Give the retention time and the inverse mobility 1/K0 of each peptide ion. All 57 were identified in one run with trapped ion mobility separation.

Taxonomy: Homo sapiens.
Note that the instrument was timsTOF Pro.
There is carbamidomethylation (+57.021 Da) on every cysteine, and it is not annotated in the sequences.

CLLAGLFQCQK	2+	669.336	70.6	0.960
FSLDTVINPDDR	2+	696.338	68.1	0.992
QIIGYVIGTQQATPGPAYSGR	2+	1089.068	64.3	1.233
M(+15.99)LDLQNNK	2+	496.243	22.1	0.834
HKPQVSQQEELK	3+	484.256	14.0	0.807
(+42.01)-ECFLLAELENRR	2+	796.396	69.8	1.056
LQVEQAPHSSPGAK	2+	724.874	23.0	1.054
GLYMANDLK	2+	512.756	43.8	0.862
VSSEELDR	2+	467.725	19.9	0.805
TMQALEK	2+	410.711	18.5	0.766
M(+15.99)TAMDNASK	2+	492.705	0.3	0.795
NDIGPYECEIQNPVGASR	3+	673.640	55.9	0.842
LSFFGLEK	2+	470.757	65.4	0.817
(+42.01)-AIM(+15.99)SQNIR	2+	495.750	25.5	0.838
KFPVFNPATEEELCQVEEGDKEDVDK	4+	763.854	66.0	0.940
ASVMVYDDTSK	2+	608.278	34.7	0.910
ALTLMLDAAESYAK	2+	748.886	51.6	1.017
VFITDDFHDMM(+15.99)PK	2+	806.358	57.9	1.074
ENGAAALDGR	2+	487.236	19.7	0.802
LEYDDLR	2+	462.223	38.2	0.798
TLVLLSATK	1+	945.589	50.6	1.272
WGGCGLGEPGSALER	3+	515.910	29.2	0.776
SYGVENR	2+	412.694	14.6	0.776
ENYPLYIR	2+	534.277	49.1	0.867
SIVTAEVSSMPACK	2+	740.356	48.5	0.995
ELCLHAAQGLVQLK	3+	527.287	59.1	0.824
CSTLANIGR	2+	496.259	30.9	0.822
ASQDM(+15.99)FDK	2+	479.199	14.6	0.809
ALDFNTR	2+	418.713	21.4	0.772
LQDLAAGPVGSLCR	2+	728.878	54.9	0.990
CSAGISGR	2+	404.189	3.8	0.761
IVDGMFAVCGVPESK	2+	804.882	64.2	1.042
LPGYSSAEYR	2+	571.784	32.6	0.893
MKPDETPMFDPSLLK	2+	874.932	66.3	1.117
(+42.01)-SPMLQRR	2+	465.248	22.2	0.822
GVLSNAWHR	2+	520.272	32.6	0.869
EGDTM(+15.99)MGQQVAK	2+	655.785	21.9	0.922
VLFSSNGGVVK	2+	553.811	43.2	0.872
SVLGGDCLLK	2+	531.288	51.6	0.869
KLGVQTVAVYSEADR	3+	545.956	43.5	0.810
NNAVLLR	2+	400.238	27.8	0.770
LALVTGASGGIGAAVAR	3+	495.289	60.4	0.867
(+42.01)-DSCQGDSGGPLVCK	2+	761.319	33.7	0.994
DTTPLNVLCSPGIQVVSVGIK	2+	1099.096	93.9	1.229
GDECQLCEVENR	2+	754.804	33.5	0.987
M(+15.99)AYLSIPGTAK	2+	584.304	49.7	0.902
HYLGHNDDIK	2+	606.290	15.7	0.919
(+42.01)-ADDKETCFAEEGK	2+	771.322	27.0	1.000
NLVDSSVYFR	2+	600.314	57.4	0.895
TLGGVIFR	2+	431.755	51.6	0.790
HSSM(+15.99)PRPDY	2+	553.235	13.8	0.838
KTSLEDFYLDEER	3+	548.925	54.4	0.802
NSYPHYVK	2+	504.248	17.6	0.851
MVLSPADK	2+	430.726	29.1	0.802
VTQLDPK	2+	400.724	18.3	0.768
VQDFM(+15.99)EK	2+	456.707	18.1	0.801
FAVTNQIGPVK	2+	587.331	47.5	0.889